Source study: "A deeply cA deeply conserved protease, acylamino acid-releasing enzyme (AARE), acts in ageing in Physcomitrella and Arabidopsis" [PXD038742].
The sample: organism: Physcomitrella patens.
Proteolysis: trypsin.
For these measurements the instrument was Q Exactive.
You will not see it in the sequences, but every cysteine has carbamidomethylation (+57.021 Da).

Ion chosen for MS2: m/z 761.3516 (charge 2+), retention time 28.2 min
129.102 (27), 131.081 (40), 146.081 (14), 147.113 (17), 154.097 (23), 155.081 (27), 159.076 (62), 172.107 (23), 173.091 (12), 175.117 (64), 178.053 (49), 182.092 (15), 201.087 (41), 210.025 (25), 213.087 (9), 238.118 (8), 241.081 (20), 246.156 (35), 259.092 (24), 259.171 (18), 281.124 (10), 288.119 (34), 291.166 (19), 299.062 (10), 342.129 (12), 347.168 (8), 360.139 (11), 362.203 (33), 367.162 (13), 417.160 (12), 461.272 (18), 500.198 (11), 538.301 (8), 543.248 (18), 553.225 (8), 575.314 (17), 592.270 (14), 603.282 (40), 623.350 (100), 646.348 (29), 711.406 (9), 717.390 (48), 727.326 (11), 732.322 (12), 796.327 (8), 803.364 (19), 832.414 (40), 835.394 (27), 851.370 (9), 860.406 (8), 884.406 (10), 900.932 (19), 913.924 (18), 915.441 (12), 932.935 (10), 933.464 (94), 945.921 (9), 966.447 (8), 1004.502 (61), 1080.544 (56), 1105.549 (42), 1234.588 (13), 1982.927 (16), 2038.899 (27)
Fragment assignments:
147.113: y1 +K
291.166: y3 +GS
362.203: y4 +A
461.272: y5 +V
575.314: y6 +N
646.348: y7 +A
717.390: y8 +A
832.414: y9 +D
933.464: y10 +T
1004.502: y11 +A
1105.549: y12 +T
1234.588: y13 +E
159.076: b2 +SA
288.119: b3 +E
417.160: b4 +E
129.102: y1-18
500.198: b5-18
131.081: a2
342.129: int(EET-18)
360.139: int(EET)
Best hit: SAEETATDAANVAGSK
Confidence in the match: 0.99
Could also be: none found
Modifications: none; Molecular formula: C60H100N18O28; Intensity explained: 41%; Cleavages seen: 13 of 15; Source protein: Uncharacterized protein (LOC112282837, A0A2K1KLB8); Location: 76-91; Precursor neutral mass: 1520.689 Da; Residues whose order the peaks leave open: S1-A2, G14-S15